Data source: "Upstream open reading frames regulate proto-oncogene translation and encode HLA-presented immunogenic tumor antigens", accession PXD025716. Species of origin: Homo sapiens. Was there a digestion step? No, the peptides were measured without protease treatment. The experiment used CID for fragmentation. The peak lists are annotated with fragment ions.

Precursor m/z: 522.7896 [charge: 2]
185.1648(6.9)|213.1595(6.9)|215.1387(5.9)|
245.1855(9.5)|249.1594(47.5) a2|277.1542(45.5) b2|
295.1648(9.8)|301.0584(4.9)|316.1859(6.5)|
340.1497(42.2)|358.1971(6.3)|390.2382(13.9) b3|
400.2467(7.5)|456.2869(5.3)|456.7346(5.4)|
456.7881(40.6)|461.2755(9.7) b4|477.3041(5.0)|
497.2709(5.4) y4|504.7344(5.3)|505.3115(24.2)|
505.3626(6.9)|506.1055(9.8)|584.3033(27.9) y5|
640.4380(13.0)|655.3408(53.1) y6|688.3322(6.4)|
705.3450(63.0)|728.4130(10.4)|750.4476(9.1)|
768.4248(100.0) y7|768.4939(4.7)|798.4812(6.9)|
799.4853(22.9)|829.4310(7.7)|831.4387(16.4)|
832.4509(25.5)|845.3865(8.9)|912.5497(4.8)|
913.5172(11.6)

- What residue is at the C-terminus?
  It is leucine or isoleucine (L/I).

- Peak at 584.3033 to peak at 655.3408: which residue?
  Delta = 71.0375; match: alanine (A) (residue mass 71.0371).

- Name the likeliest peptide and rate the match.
  YLIASIDHL - 99%

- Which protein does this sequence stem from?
  Origin recognition complex subunit 2 (ORC2, Q13416), residues 419 to 427.

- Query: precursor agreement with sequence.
  m/z (calc) = 522.7898; error = -0.5 ppm.

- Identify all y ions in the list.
  y4, y5, y6 and y7.